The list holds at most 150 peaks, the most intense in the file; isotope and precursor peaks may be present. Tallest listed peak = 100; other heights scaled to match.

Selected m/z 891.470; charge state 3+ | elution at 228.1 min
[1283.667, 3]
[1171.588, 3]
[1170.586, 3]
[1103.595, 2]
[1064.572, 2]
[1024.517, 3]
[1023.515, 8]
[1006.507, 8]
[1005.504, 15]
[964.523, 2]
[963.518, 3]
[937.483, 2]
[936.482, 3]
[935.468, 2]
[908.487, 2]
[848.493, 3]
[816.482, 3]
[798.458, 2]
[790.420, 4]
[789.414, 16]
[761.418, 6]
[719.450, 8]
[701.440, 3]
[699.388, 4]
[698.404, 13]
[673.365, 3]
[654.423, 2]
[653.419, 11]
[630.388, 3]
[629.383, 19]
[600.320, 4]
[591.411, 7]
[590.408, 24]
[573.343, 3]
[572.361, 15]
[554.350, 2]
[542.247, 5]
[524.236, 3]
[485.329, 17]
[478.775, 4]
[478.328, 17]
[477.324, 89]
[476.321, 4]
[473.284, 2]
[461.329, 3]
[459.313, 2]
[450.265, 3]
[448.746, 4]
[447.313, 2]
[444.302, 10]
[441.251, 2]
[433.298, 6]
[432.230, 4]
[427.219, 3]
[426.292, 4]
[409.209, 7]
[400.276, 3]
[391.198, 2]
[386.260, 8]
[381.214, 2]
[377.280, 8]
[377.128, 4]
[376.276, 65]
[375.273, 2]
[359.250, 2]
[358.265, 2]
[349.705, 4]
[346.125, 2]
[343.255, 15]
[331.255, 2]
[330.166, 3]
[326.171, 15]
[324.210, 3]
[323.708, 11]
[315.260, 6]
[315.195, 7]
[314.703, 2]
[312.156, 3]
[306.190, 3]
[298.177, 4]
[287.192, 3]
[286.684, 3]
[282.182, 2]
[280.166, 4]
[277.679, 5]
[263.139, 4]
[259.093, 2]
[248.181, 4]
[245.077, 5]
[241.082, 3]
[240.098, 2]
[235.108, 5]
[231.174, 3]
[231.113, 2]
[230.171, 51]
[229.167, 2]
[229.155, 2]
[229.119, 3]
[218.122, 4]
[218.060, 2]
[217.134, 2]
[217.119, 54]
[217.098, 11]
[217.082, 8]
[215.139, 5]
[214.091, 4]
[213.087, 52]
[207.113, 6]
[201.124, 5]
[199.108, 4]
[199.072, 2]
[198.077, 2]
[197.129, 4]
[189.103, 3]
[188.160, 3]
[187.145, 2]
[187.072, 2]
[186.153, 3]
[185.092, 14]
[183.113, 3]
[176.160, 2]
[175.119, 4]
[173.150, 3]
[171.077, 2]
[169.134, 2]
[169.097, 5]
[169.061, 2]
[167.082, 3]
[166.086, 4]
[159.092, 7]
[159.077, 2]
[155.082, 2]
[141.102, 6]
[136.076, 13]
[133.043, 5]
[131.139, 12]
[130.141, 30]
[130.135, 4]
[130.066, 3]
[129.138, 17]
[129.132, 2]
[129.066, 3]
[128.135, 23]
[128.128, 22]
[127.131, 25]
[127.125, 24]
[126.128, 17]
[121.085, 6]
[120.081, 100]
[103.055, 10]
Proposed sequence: (tmt)-LTQGC(cam)FSFLPDLTDEQ(deam)ITK(tmt) 0.99
Formula: C114[13C]8H192N24[15N]2O38S | Calculated monoisotopic mass: 2671.3821 Da | Intensity explained: 72% | Protein's organism: Emiliania huxleyi
Ion assignments: 120.081 (Imm-F) | 121.085 (Imm-F isotope) | 126.128 (reporter) | 127.125 (reporter) | 127.131 (reporter) | 128.128 (reporter) | 128.135 (reporter) | 129.132 (reporter) | 129.138 (reporter) | 130.135 (reporter) | 130.141 (reporter) | 131.139 (reporter) | 133.043 (Imm-C(cam)) | 185.092 (internal-PD-CO) | 187.145 (internal-LT-CO) | 197.129 (internal-LT-H2O) | 199.072 (internal-TD-H2O) | 201.124 (internal-DL-CO) | 207.113 (internal-FS-CO) | 213.087 (internal-PD) | 214.091 (internal-PD isotope) | 215.139 (internal-LT) | 217.082 (internal-TD) | 217.098 (internal-FS-H2O) | 218.060 (internal-GC(cam)) | 229.119 (internal-DL) | 230.171 (cleaved tag) | 231.174 (cleaved tag isotope) | 235.108 (internal-FS) | 241.082 (internal-EQ(deam)-H2O) | 245.077 (internal-DE) | 259.093 (internal-EQ(deam)) | 287.192 (y3-NH3++) | 312.156 (internal-DLT-H2O) | 315.260 (a1+) | 326.171 (internal-LPD) | 330.166 (internal-DLT) | 343.255 (b1+) | 346.125 (internal-TDE) | 358.265 (y1-H2O+) | 359.250 (y1-NH3+) | 376.276 (y1+) | 377.280 (y1+ isotope) | 426.292 (b2-H2O+) | 427.219 (internal-PDLT) | 444.302 (b2+) | 459.313 (y2-H2O+) | 477.324 (y2+) | 478.328 (y2+ isotope) | 542.247 (internal-PDLTD) | 554.350 (b3-H2O+) | 572.361 (b3+) | 590.408 (y3+) | 591.411 (y3+ isotope) | 629.383 (b4+) | 630.388 (b4+ isotope) | 701.440 (y4-H2O+) | 719.450 (y4+) | 761.418 (a5+) | 789.414 (b5+) | 790.420 (b5+ isotope) | 848.493 (y5+) | 908.487 (a6+) | 936.482 (b6+) | 937.483 (b6+ isotope) | 963.518 (y6+) | 964.523 (y6+ isotope) | 1005.504 (b7-H2O+) | 1006.507 (b7-H2O+ isotope) | 1023.515 (b7+) | 1024.517 (b7+ isotope) | 1064.572 (y7+) | 1170.586 (b8+) | 1171.588 (b8+ isotope) | 1283.667 (b9+)

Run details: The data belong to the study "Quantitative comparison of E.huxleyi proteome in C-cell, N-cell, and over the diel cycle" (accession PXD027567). This sample is of Emiliania huxleyi origin. The protein sample was treated with trypsin for digestion. Recorded with HCD fragmentation (instrument: Q Exactive HF).